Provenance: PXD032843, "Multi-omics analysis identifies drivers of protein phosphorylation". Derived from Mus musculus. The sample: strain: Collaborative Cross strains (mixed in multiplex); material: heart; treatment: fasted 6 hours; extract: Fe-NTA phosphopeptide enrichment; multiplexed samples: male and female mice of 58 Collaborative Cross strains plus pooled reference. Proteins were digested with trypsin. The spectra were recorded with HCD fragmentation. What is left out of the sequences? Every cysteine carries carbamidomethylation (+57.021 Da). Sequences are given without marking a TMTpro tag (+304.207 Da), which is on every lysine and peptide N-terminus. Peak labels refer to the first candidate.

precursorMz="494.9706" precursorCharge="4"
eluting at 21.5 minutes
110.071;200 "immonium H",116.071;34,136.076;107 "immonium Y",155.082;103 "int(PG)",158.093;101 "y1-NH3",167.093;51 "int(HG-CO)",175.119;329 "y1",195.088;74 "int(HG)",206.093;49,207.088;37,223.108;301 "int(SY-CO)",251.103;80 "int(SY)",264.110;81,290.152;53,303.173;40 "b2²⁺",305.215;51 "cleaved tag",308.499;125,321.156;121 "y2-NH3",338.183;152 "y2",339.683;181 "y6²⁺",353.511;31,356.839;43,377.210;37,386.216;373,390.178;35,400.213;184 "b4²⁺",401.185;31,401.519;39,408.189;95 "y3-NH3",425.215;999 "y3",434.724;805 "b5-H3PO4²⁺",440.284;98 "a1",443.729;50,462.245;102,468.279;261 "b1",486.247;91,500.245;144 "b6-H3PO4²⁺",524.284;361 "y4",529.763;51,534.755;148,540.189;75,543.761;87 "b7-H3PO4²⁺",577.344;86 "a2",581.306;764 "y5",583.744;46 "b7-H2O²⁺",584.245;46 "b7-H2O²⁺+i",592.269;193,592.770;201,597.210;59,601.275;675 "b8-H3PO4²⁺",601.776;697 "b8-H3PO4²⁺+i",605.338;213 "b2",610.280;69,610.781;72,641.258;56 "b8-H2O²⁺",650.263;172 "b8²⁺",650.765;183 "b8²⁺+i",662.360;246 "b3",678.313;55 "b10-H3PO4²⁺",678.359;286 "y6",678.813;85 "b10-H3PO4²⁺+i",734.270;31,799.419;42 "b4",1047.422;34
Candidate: YHGHS(+79.97)MSDPGVSYR - 85%; alternatively YHGHSMS(+79.97)DPGVSYR - 15%
The doubt is over which residue is modified.
Elemental formula: C76[13C]7H123N22[15N]2O28PS
Calculated mass: 1975.8573 Da
Protein match: Pyruvate dehydrogenase E1 component subunit alpha, somatic form, mitochondrial (Pdha1, P35486)
Position in protein: 289-302
Organism: Mus musculus
Observed mass: 1975.853 Da